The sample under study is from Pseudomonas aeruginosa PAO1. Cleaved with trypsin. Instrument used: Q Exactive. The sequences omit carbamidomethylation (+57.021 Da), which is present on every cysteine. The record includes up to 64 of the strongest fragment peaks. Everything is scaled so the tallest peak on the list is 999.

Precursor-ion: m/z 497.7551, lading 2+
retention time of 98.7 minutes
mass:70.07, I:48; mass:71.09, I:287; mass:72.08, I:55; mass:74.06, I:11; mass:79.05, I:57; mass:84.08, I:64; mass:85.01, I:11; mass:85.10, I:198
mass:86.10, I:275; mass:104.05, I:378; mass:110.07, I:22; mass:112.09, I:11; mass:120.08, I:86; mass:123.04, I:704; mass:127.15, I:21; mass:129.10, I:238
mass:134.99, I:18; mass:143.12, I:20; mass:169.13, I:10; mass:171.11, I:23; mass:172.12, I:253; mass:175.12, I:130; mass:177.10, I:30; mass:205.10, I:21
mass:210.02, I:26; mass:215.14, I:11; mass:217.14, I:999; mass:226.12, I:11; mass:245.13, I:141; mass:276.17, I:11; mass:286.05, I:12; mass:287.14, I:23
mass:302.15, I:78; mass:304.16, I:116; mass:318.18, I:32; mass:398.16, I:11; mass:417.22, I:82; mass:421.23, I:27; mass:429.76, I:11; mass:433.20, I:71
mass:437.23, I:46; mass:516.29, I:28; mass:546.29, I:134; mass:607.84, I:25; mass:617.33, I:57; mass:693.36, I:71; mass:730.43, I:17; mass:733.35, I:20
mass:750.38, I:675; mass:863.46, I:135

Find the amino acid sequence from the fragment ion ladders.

The precursor, m/z 497.7551 with charge state 2+, has neutral mass 993.496 Da.

Stepping through the y ions from the C-terminus, beginning from water plus a proton (19.018):
y1 175.12: +156.10 = R
y2 304.16: +129.04 = E
y3 433.20: +129.04 = E
y4 546.29: +113.09 = L/I
y5 693.36: +147.07 = F
y6 750.38: +57.02 = G
y7 863.46: +113.08 = L/I
From the last y ion to the intact peptide (MH+): 131.04 = M

b ladder as read from the N-terminus, with a proton (1.007) as the base:
b2 245.13: +244.12 = a gap consistent with F + P, or L/I + M
b3 302.15: +57.02 = G

The peptide in the match is MLGFLEER, at 993.495 Da by calculation. The ladders do not distinguish L from I.

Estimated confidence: 99%
Peak annotations:
m/z 86.10: L/I immonium
m/z 104.05: M immonium
m/z 112.09: R-NH3 immonium
m/z 120.08: F immonium
m/z 143.12: int. LG-CO
m/z 171.11: int. LG
m/z 175.12: y1
m/z 177.10: int. GF-CO
m/z 205.10: int. GF
m/z 217.14: a2
m/z 245.13: b2
m/z 287.14: y2-NH3
m/z 302.15: b3
m/z 304.16: y2
m/z 318.18: int. LGF
m/z 433.20: y3
m/z 546.29: y4
m/z 693.36: y5
m/z 733.35: y6-NH3
m/z 750.38: y6
m/z 863.46: y7